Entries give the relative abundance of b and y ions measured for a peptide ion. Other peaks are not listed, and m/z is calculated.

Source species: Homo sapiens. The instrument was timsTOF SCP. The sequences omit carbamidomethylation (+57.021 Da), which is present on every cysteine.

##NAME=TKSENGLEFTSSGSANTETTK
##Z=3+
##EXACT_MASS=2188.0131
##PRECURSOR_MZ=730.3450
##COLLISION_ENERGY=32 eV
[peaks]
(382.693,100) y7(2+)
(446.225,42) b4
(478.251,71) y4
(541.752,39) y11(2+)
(579.298,64) y5
(617.289,42) b6
(693.341,47) y6
(730.331,13) y14(2+)
(764.378,63) y7
(908.432,25) y9

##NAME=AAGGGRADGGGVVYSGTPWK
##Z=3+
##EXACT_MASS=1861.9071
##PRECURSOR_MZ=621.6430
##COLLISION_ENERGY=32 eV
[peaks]
(333.192,60) y2
(414.191,78) b11(2+)
(419.708,63) y7(2+)
(430.245,77) y3
(463.726,51) b12(2+)
(513.260,70) b13(2+)
(531.293,30) y4
(541.284,25) b7
(588.314,40) y5
(594.791,78) b14(2+)
(656.311,40) b8
(675.346,100) y6
(770.354,48) b10
(827.375,59) b11
(838.409,47) y7
(860.924,41) y18(2+)
(896.442,35) y19(2+)
(926.444,41) b12
(937.478,57) y8
(1025.512,43) b13

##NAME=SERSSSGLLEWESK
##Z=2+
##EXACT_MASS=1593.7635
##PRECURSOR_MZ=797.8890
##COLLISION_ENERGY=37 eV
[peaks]
(234.145,73) y2
(363.187,100) y3
(373.183,34) b3
(547.247,27) b5
(549.267,33) y4
(634.279,54) b6
(678.309,83) y5
(691.301,46) b7
(791.393,6) y6
(804.385,49) b8
(917.469,56) b9
(1046.511,40) b10
(1135.563,36) y10